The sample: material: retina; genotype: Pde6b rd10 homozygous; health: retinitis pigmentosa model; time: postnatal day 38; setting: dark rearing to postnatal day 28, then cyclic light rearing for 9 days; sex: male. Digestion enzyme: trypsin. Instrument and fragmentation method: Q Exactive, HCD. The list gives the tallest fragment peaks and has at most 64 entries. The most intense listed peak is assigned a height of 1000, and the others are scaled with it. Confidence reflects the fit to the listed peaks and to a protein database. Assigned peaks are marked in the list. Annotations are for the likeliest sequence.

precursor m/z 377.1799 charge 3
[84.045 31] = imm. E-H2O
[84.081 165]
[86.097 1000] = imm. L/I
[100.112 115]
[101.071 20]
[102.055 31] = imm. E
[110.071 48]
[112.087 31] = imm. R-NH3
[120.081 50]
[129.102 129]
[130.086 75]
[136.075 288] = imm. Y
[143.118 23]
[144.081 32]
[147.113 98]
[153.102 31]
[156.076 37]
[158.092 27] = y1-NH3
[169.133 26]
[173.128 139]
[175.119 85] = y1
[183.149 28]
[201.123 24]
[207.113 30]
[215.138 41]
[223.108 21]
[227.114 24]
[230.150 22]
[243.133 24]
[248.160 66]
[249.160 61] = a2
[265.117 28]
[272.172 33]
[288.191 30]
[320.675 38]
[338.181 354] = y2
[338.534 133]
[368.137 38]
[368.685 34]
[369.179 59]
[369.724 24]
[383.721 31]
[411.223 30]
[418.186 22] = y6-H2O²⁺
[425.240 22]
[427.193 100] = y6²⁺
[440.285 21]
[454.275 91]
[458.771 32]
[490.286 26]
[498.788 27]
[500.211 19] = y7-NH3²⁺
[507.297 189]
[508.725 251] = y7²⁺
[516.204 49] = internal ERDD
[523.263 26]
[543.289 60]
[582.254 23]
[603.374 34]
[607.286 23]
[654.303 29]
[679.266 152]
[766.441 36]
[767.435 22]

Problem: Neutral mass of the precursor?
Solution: Neutral mass: 1128.518 Da; formula: (m/z − 1.00728) × 3.

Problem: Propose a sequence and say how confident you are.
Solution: LYERDDYR
Match probability: 95%
Lower-ranked matches: -

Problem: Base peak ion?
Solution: The ion observed at m/z 86.097 is imm. L/I. It represents the immonium ion of leucine or isoleucine.